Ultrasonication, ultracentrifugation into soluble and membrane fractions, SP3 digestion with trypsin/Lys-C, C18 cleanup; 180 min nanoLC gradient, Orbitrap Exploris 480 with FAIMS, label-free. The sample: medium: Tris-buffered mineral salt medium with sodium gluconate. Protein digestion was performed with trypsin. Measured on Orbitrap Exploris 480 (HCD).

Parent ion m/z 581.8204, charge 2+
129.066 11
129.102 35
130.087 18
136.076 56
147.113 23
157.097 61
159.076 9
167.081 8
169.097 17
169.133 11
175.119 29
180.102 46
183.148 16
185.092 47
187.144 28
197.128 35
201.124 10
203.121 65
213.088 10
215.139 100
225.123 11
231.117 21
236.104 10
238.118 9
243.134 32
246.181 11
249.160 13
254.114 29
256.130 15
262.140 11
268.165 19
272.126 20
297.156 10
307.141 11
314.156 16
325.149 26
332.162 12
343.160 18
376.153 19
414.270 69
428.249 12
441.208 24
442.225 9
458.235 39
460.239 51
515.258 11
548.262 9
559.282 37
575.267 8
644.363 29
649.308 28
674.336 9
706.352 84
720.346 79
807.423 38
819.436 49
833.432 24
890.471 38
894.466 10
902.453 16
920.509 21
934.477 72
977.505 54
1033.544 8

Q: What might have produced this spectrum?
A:
#1 EIIYTEPAVK 99%

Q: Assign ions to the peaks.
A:
| m/z | ion |
|---|---|
| 215.139 | a2 |
| 414.270 | y4 |
| 136.076 | imm(Y) |
| 807.423 | y7 |
| 129.102 | y1-H2O |
| 243.134 | b2 |
| 644.363 | y6 |
| 147.113 | y1 |
| 920.509 | y8 |
| 268.165 | internal-PAV |
| 130.087 | y1-NH3 |
| 246.181 | y2 |
| 225.123 | b2-H2O |
Another precursor seems to contribute: MVTIATNMAGR, 2+, precursor 582.80. Ions: y1 175.119, b2 231.117, b3 332.162, y5 548.262, y6 649.308, y7 720.346, y8 833.432, y9 934.477, y10 1033.544